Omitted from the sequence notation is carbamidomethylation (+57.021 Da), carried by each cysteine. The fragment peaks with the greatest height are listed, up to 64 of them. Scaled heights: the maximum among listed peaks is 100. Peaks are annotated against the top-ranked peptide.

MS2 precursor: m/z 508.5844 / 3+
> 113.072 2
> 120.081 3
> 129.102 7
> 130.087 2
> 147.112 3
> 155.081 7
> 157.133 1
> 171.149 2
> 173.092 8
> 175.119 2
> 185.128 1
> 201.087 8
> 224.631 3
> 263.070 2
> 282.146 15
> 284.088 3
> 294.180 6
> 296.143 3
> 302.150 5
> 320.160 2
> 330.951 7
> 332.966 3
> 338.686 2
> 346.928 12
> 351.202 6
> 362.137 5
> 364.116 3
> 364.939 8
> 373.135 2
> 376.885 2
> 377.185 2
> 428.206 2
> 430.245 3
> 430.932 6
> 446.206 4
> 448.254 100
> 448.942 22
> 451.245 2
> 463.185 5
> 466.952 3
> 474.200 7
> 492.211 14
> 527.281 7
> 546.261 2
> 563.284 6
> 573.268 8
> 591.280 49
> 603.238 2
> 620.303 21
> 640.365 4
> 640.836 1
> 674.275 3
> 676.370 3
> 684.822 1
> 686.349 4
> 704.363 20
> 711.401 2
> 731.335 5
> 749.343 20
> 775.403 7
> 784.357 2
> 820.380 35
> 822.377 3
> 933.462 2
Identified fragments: y1 +K (147.112), y2 +F (294.180), y3 +G (351.202), y4 +P (448.254), y4^2+ (224.631), y5 +D (563.284), y5^2+ (282.146), y6 +G (620.303), y7 +E (749.343), y8 +A (820.380), y9 +I (933.462), b3 +KTM[+15.9949] (377.185), b4 +D (492.211), b5 +V (591.280), b5^2+ (296.143), b6 +I (704.363), b7 +A (775.403), y1-H2O (129.102), y1-NH3 (130.087), y4-H2O (430.245), y7-H2O (731.335), b4-H2O (474.200), b5-CH4SO (527.281), b5-H2O (573.268), b6-CH4SO (640.365), b6-H2O (686.349), b7-CH4SO (711.401), a6 (676.370), internal PG (155.081), internal IA-CO (157.133), internal AE-CO (173.092), internal IA (185.128), internal AE (201.087), internal M[+15.9949]D (263.070), internal PGF (302.150), internal M[+15.9949]DV (362.137), internal TM[+15.9949]D (364.116), internal AEGD (373.135), internal TM[+15.9949]DV (463.185), imm. F (120.081)
Proposed peptide: KTM[+15.9949]DVIAEGDPGFK
Match probability: 0.99
Modifications: oxidation on M3
Formula: C66H106N16O23S
Backbone bonds with an ion: 11 of 13
From protein: Protein FAM114A2 (FAM114A2, Q9NRY5)
Protein's organism: Homo sapiens

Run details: This sample is of Homo sapiens origin. Digestion protease: trypsin. Peptides were fragmented with HCD.